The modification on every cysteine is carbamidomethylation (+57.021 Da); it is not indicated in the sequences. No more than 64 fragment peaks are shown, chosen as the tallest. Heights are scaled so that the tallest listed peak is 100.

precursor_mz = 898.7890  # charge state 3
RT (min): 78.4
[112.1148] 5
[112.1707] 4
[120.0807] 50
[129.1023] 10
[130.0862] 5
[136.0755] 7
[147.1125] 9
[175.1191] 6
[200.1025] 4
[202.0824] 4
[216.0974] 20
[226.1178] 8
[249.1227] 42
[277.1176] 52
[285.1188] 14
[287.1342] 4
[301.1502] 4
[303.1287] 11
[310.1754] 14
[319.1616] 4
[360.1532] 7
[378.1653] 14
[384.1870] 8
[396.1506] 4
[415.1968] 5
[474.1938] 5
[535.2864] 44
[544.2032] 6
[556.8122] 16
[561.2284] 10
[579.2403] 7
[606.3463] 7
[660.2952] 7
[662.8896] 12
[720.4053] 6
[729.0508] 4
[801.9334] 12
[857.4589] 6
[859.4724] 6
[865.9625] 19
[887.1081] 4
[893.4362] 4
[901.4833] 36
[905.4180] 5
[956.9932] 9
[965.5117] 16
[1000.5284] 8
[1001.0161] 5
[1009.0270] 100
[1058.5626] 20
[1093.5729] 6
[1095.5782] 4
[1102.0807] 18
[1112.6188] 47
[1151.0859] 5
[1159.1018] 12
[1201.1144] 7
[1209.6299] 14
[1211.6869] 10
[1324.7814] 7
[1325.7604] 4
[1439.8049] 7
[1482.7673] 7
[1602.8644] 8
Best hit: FETNSVSQAQYDLVPRPQVPQYK - 0.99
Mods: none
Monoisotopic mass: 2693.3449 Da
Backbone bonds with an ion: 17 of 22
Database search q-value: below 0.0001
Protein's organism: Marchantia polymorpha
Precursor neutral mass: 2693.345 Da
Residues whose order the peaks leave open: F1-E2, P15-R16, P17-V19, P20-Q21
Peak annotations: 120.0807 imm. F | 129.1023 y1-H2O | 130.0862 y1-NH3 | 136.0755 imm. Y | 147.1125 y1 | 200.1025 internal QA | 202.0824 internal NS | 216.0974 internal TN | 226.1178 internal PQ | 249.1227 a2 | 277.1176 b2 | 285.1188 internal TNS-H2O | 287.1342 internal SQA | 301.1502 internal NSV | 303.1287 internal TNS | 310.1754 y2 | 360.1532 b3-H2O | 378.1653 b3 | 474.1938 b4-H2O | 535.2864 y4 | 556.8122 y9(2+) | 561.2284 b5-H2O | 579.2403 b5 | 606.3463 y10(2+) | 660.2952 b6-H2O | 662.8896 y11(2+) | 720.4053 y12(2+) | 801.9334 y13(2+) | 857.4589 y14-NH3(2+) | 859.4724 y7 | 865.9625 y14(2+) | 901.4833 y15(2+) | 956.9932 y16-NH3(2+) | 965.5117 y16(2+) | 1009.0270 y17(2+) | 1058.5626 y18(2+) | 1093.5729 y19-NH3(2+) | 1102.0807 y19(2+) | 1112.6188 y9 | 1159.1018 y20(2+) | 1201.1144 y21-NH3(2+) | 1209.6299 y21(2+) | 1211.6869 y10 | 1324.7814 y11 | 1439.8049 y12 | 1602.8644 y13

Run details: Source organism: Marchantia polymorpha. Conditions of this sample: run type: fraction series; material: thallus with rhizoids; pooled conditions: Tak-1, Tak-2, Mpfer-1, Mpmri-1; extract: strong cation exchange fractionation; fraction: SCX fraction 8. Cleaved with trypsin. Mass spectrometer: Q Exactive Plus. Fragmentation method: HCD.